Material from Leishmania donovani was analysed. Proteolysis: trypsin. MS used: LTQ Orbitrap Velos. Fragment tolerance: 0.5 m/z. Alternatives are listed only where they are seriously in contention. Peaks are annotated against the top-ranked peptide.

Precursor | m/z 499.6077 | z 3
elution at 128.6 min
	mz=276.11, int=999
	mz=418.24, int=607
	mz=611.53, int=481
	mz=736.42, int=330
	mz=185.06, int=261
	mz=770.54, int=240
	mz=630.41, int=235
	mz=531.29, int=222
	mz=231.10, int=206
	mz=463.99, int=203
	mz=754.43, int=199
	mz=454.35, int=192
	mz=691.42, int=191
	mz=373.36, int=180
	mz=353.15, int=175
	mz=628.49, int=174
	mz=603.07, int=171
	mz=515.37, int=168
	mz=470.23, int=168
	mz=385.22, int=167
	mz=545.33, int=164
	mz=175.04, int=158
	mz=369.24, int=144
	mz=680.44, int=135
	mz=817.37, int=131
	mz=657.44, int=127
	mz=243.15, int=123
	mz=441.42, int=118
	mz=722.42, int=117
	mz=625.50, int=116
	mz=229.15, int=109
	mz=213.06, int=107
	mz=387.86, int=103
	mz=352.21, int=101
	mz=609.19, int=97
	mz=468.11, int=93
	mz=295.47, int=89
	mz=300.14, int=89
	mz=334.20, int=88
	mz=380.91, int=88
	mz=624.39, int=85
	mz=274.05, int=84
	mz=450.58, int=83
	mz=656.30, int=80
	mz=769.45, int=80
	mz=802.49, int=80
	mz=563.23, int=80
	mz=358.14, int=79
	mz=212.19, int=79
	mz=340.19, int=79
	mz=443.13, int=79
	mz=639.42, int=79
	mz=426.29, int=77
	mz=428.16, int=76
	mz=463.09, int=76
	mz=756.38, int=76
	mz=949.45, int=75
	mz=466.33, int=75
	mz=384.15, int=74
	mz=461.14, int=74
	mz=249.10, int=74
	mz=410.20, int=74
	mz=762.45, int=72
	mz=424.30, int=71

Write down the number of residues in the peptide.
13 residues long.

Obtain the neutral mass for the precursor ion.
Neutral mass: 1495.801 Da; formula: (m/z − 1.00728) × 3.

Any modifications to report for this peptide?
No reportable modification.

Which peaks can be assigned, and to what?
{"175.04": "y1", "418.24": "y3", "531.29": "y4", "380.91": "y6^2", "817.37": "y7", "563.23": "y10^2", "611.53": "y11^2", "276.11": "b2", "470.23": "b4", "680.44": "b6", "369.24": "b7^2", "426.29": "b8^2", "949.45": "b9-NH3"}

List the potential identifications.
FKPPPIGNDIGWR (very strong, 99%)

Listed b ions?
b2, b4, b6, b7 and b8.

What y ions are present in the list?
y1, y3, y4, y6, y7, y10 and y11.

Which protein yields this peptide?
Glutamate--cysteine ligase (CGC20_38955, Q67BG3), residues 482 to 494 (shared; other genes: 1).